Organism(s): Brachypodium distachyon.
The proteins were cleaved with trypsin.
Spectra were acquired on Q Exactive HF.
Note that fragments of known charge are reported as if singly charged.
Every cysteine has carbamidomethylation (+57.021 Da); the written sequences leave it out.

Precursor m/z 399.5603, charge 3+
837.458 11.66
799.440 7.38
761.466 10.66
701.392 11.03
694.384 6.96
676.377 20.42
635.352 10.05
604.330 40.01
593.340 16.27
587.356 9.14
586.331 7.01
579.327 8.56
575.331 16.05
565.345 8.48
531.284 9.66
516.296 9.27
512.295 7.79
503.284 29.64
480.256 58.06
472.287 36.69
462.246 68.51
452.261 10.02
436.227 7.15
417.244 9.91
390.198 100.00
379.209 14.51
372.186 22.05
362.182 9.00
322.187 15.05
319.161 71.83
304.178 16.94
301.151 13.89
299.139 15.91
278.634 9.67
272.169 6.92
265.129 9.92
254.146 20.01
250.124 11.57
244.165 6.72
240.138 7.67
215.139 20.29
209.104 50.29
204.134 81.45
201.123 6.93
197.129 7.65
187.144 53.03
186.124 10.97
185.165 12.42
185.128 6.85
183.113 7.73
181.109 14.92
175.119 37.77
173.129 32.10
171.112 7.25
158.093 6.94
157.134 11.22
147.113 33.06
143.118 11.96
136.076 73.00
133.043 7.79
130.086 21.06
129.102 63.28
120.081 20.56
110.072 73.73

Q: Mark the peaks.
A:
147.11: y1
204.13: y2
319.16: y3
390.20: y4
503.28: y5
604.33: y6
209.10: b2
322.19: b3
379.21: b4
480.26: b5
593.34: b6
694.38: b7
129.10: y1-H2O
130.09: y1-NH3
186.12: y2-H2O
301.15: y3-H2O
372.19: y4-H2O
304.18: b3-H2O
462.25: b5-H2O
575.33: b6-H2O
676.38: b7-H2O
181.11: a2
452.26: a5
565.35: a6
143.12: int LG-CO
157.13: int AL-CO
171.11: int LG
185.13: int AL
187.14: int TI-CO
197.13: int TI-H2O
215.14: int TI
110.07: imm. H

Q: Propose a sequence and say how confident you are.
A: HALGTITIAN[+0.9840]GK
Probability correct: 0.99
Close rivals: none found

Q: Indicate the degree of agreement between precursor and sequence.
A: Theoretical m/z 399.5593; mass error +2.5 ppm.